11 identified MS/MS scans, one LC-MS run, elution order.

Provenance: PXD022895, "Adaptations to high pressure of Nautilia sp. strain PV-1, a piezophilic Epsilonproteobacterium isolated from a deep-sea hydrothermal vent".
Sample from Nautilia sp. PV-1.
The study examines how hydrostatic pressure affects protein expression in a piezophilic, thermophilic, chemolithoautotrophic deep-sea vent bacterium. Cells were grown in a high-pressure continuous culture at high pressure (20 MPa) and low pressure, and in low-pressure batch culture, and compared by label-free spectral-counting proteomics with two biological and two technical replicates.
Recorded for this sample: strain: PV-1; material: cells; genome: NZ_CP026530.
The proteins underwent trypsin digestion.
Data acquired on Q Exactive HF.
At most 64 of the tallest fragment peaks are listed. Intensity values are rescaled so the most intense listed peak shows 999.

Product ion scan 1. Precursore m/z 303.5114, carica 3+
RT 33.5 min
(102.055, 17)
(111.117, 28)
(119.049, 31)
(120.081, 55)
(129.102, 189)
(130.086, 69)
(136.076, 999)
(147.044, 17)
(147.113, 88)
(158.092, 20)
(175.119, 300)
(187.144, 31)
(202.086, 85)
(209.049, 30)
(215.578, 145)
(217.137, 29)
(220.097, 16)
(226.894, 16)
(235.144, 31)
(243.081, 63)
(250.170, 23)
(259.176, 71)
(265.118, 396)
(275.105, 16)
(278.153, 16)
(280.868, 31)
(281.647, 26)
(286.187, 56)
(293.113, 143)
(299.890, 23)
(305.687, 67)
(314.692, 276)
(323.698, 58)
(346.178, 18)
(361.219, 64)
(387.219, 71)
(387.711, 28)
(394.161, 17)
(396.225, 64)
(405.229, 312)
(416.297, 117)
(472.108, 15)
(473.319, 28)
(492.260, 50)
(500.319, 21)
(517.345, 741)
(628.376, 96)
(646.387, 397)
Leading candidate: VYETLKR (0.99)
Bond coverage: 5 of 6
Assigned peaks: 175.119: y1; 416.297: y3; 517.345: y4; 259.176: y4++; 646.387: y5; 323.698: y5++; 405.229: y6++; 158.092: y1-NH3; 286.187: y2-NH3; 500.319: y4-NH3; 250.170: y4-H2O++; 628.376: y5-H2O; 314.692: y5-H2O++; 396.225: y6-H2O++; 235.144: a2; 265.118: int(YE-CO); 293.113: int(YE); 394.161: int(YET); 102.055: Imm-E; 136.076: Imm-Y

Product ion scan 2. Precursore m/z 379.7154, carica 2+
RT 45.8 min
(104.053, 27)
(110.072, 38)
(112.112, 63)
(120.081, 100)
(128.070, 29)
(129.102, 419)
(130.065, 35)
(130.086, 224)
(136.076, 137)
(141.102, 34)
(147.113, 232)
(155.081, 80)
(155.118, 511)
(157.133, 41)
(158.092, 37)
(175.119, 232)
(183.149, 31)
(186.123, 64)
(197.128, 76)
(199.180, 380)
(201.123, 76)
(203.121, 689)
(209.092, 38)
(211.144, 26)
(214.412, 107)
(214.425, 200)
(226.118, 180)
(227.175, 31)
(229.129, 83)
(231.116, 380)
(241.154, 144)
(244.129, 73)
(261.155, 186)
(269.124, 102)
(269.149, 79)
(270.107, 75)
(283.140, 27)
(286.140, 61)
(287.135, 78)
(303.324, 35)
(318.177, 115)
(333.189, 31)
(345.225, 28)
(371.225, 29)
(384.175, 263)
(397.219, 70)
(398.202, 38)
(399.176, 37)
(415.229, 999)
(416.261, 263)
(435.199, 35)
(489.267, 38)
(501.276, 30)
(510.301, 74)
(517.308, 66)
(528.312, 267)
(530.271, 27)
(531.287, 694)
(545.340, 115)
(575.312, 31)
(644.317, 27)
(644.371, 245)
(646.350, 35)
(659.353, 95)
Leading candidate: VMIPGNK (0.99)
Bond coverage: 6 of 6
Assigned peaks: 147.113: y1; 261.155: y2; 318.177: y3; 415.229: y4; 528.312: y5; 659.353: y6; 231.116: b2; 129.102: y1-H2O; 130.086: y1-NH3; 244.129: y2-NH3; 397.219: y4-H2O; 398.202: y4-NH3; 203.121: a2; 269.124: int(PGN); 104.053: Imm-M
Another precursor seems to contribute: IIDAVAR (2+), giving 175.119: y1; 227.175: b2; 345.225: y3; 416.261: y4; 531.287: y5; 644.371: y6

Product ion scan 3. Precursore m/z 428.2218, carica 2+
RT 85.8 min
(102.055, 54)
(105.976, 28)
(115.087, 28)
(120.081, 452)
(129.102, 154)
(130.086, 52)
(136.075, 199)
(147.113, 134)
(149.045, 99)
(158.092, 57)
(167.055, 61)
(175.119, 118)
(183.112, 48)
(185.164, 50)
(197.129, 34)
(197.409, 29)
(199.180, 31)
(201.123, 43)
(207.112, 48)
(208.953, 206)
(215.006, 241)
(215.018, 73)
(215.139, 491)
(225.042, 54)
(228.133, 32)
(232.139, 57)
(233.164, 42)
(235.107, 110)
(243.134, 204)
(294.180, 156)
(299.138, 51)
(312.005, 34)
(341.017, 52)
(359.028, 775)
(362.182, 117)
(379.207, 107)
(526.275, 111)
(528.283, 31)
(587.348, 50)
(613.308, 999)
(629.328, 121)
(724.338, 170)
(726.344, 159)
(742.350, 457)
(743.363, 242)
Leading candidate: IESFFGR (0.99)
Bond coverage: 6 of 6
Assigned peaks: 175.119: y1; 232.139: y2; 379.207: y3; 526.275: y4; 613.308: y5; 742.350: y6; 243.134: b2; 158.092: y1-NH3; 362.182: y3-NH3; 724.338: y6-H2O; 215.139: a2; 207.112: int(SF-CO); 235.107: int(SF); 102.055: Imm-E; 120.081: Imm-F

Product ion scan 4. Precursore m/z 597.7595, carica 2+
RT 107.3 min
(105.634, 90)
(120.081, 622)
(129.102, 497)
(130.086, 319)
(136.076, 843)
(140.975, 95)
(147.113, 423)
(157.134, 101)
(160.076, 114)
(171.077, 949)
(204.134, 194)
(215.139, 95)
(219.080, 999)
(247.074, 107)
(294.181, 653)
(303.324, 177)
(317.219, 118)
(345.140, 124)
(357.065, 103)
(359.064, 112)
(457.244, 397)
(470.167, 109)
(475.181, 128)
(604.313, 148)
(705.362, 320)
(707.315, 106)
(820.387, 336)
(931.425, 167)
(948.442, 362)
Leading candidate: DMQDTFYFK (0.99)
Bond coverage: 7 of 8
Assigned peaks: 147.113: y1; 294.181: y2; 457.244: y3; 604.313: y4; 705.362: y5; 820.387: y6; 948.442: y7; 247.074: b2; 129.102: y1-H2O; 130.086: y1-NH3; 931.425: y7-NH3; 219.080: a2; 345.140: int(QDT); 120.081: Imm-F; 136.076: Imm-Y

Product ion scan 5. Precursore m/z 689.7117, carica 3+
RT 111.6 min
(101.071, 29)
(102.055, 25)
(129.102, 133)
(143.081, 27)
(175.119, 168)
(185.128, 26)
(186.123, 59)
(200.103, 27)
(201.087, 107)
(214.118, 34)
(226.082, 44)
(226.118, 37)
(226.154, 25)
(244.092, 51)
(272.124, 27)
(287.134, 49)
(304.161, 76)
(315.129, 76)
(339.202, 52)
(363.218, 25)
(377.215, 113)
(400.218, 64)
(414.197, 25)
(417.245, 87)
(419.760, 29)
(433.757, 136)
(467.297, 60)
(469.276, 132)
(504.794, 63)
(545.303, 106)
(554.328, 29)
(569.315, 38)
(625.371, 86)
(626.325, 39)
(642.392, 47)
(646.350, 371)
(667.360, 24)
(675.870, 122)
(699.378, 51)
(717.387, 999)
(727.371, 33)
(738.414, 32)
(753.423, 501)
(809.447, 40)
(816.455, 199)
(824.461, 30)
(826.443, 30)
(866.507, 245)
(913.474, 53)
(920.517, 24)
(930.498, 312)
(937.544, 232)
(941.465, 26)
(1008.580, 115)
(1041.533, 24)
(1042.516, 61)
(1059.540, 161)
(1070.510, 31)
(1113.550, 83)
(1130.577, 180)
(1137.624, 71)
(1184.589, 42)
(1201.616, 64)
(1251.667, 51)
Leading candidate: KPQLSAQLAAENVATQIER (0.99)
Bond coverage: 16 of 18
Assigned peaks: 175.119: y1; 304.161: y2; 417.245: y3; 545.303: y4; 646.350: y5; 717.387: y6; 816.455: y7; 930.498: y8; 1059.540: y9; 1130.577: y10; 1201.616: y11; 226.154: b2; 467.297: b4; 554.328: b5; 625.371: b6; 753.423: b7; 377.215: b7++; 866.507: b8; 433.757: b8++; 937.544: b9; 469.276: b9++; 1008.580: b10; 504.794: b10++; 1137.624: b11; 569.315: b11++; 1251.667: b12; 675.870: b13++; 287.134: y2-NH3; 400.218: y3-NH3; 699.378: y6-H2O; 913.474: y8-NH3; 1041.533: y9-H2O; 1042.516: y9-NH3; 1113.550: y10-NH3; 1184.589: y11-NH3; 920.517: b9-NH3; 667.360: b13-NH3++; 143.081: int(AA); 185.128: int(LA); 186.123: int(NV-CO); 200.103: int(AQ); 201.087: int(AE); 214.118: int(NV); 226.082: int(EN-H2O); 226.118: int(PQ); 244.092: int(EN); 272.124: int(AAE); 315.129: int(AEN); 339.202: int(PQL); 414.197: int(AENV); 101.071: Imm-Q; 102.055: Imm-E

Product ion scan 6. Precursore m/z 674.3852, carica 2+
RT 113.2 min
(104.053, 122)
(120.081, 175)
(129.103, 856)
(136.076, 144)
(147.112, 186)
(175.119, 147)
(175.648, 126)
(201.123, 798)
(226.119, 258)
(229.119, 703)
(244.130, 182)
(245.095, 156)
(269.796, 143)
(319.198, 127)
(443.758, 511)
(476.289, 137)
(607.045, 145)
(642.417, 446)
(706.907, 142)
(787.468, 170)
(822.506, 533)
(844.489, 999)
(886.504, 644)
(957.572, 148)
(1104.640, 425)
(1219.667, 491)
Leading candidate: KDFIGTIVAVER (0.99)
Bond coverage: 6 of 11
Assigned peaks: 175.119: y1; 787.468: y7; 844.489: y8; 957.572: y9; 1104.640: y10; 1219.667: y11; 244.130: b2; 226.119: b2-H2O; 120.081: Imm-F

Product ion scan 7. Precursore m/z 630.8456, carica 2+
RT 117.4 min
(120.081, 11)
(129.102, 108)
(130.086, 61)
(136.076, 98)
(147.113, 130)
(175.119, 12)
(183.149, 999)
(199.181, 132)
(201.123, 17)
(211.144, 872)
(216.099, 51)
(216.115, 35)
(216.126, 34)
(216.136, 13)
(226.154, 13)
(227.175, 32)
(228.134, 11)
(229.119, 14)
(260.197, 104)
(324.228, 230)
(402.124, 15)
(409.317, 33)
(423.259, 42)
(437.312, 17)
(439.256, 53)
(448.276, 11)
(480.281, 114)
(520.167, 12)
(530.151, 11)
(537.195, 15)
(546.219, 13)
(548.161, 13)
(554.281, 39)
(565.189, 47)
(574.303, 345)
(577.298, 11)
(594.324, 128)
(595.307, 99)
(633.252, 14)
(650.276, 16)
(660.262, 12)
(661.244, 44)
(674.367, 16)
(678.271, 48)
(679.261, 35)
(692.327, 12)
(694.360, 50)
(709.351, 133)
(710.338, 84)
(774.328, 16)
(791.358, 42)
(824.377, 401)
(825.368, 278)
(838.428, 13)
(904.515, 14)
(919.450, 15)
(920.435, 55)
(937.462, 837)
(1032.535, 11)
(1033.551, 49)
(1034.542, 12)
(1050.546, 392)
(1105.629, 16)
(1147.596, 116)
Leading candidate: LPIIDDNGYLK (0.99)
Bond coverage: 10 of 10
Assigned peaks: 147.113: y1; 260.197: y2; 423.259: y3; 480.281: y4; 594.324: y5; 709.351: y6; 824.377: y7; 937.462: y8; 1050.546: y9; 1147.596: y10; 574.303: y10++; 211.144: b2; 324.228: b3; 437.312: b4; 838.428: b8; 129.102: y1-H2O; 130.086: y1-NH3; 577.298: y5-NH3; 692.327: y6-NH3; 919.450: y8-H2O; 920.435: y8-NH3; 1032.535: y9-H2O; 183.149: a2; 409.317: a4; 199.181: int(II-CO); 201.123: int(ID-CO); 227.175: int(II); 229.119: int(ID); 402.124: int(DDNG); 439.256: int(PIID); 554.281: int(PIIDD); 136.076: Imm-Y

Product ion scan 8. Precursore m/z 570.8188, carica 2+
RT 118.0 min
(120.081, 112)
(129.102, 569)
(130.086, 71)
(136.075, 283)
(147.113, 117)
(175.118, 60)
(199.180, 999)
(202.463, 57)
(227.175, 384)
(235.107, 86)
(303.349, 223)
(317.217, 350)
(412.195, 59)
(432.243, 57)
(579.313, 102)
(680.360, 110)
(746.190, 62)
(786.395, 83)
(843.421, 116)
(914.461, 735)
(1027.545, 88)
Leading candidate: IIAYTFDGLK (0.99)
Bond coverage: 8 of 9
Assigned peaks: 147.113: y1; 317.217: y3; 432.243: y4; 579.313: y5; 680.360: y6; 843.421: y7; 914.461: y8; 1027.545: y9; 227.175: b2; 129.102: y1-H2O; 130.086: y1-NH3; 199.180: a2; 235.107: int(AY); 120.081: Imm-F; 136.075: Imm-Y

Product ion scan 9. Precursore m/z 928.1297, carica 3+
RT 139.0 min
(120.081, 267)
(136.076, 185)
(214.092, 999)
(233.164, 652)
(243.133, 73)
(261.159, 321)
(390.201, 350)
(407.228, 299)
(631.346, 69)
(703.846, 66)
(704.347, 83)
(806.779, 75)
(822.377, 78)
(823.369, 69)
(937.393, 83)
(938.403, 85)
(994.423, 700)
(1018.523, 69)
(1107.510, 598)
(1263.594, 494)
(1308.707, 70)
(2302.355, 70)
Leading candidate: FIEIQKEEFQNLGVIGDWDNPYK (0.90)
Bond coverage: 10 of 22
Assigned peaks: 407.228: y3; 822.377: y6; 937.393: y7; 994.423: y8; 1107.510: y9; 1263.594: y11; 261.159: b2; 390.201: b3; 631.346: b5; 703.846: b11++; 233.164: a2; 243.133: int(IE); 120.081: Imm-F; 136.076: Imm-Y; 704.347: b11++ iso1; 938.403: y7 iso1

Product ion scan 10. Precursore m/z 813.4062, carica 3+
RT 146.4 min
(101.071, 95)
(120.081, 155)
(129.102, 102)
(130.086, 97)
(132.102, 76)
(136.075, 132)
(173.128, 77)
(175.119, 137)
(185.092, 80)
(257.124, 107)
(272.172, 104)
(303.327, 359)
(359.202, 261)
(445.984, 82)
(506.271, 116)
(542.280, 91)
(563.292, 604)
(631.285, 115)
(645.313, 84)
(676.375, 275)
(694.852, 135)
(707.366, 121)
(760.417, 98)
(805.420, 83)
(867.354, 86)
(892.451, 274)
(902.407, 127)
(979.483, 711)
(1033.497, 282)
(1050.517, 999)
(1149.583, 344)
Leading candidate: SPAPFMTSTLQQVASSELGFSPR (0.99)
Bond coverage: 14 of 22
Assigned peaks: 175.119: y1; 272.172: y2; 359.202: y3; 506.271: y4; 563.292: y5; 676.375: y6; 805.420: y7; 892.451: y8; 979.483: y9; 1050.517: y10; 1149.583: y11; 185.092: b2; 631.285: b6; 1033.497: b10; 902.407: b9-H2O; 257.124: int(QQ); 101.071: Imm-Q; 120.081: Imm-F

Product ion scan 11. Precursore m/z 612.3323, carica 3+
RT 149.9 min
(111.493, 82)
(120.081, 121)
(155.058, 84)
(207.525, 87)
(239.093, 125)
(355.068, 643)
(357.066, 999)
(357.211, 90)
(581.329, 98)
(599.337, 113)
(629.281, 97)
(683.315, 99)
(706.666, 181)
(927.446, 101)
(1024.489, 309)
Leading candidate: ATIAIEIVPMLC[+57.0215]GTAFK (0.90)
Bond coverage: 5 of 16
Assigned peaks: 683.315: y6; 927.446: y8; 1024.489: y9; 357.211: b4; 599.337: b6; 581.329: b6-H2O; 120.081: Imm-F